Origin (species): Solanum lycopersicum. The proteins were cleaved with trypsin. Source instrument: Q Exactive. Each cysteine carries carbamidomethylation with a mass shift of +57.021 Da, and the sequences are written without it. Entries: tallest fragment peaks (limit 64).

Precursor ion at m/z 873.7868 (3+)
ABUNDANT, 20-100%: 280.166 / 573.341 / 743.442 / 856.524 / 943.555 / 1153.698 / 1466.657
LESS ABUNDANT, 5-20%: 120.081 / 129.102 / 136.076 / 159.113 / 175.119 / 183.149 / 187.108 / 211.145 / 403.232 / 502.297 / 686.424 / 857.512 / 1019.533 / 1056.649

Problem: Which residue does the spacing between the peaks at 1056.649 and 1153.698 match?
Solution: Measured gap 97.049 versus residue mass 97.053: a match to proline (P).

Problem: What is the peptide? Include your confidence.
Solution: VSPAIDHLDAMDSNPLSLGLAVVER
Chance of being right: 99%
Runners-up: none found

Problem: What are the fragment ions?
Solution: 175.119 is y1 | 403.232 is y3 | 502.297 is y4 | 573.341 is y5 | 686.424 is y6 | 743.442 is y7 | 856.524 is y8 | 943.555 is y9 | 1056.649 is y10 | 1153.698 is y11 | 187.108 is b2 | 1019.533 is b10 | 1466.657 is b14 | 159.113 is a2 | 183.149 is int PL-CO | 211.145 is int PL

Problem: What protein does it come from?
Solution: 12-oxophytodienoate reductase 3 (OPR3, Q9FEW9), residues 238 to 262.

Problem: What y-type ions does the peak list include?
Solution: y1, y3, y4, y5, y6, y7, y8, y9, y10 and y11.